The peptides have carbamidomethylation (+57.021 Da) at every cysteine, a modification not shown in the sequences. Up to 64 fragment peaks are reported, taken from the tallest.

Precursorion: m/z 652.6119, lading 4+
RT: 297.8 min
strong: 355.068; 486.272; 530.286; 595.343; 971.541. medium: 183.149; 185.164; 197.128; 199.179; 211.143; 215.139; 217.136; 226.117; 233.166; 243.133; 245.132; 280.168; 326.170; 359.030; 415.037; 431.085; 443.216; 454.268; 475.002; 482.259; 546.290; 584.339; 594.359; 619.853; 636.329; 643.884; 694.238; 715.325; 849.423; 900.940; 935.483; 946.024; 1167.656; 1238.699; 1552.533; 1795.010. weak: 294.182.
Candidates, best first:
* QKEIIITSGGENVAPVPIEEDIKK	toss-up, 60%
* anything else	toss-up, 40%
Measured neutral mass: 2606.418 Da
Annotation: 486.272: y(8)++, 971.541: y(8), 595.343: b(5)-NH3, 1167.656: y(10), 619.853: y(11)++, 1238.699: y(11), 584.339: y(10)++, 594.359: b(5)-H2O, 482.259: b(4)-NH3, 294.182: internal-PVP

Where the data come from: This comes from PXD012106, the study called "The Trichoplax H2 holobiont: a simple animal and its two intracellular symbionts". Sample from Trichoplax sp. H2. Recorded for this sample: material: whole animals. For digestion, trypsin was used. Which instrument and fragmentation? Q Exactive and HCD.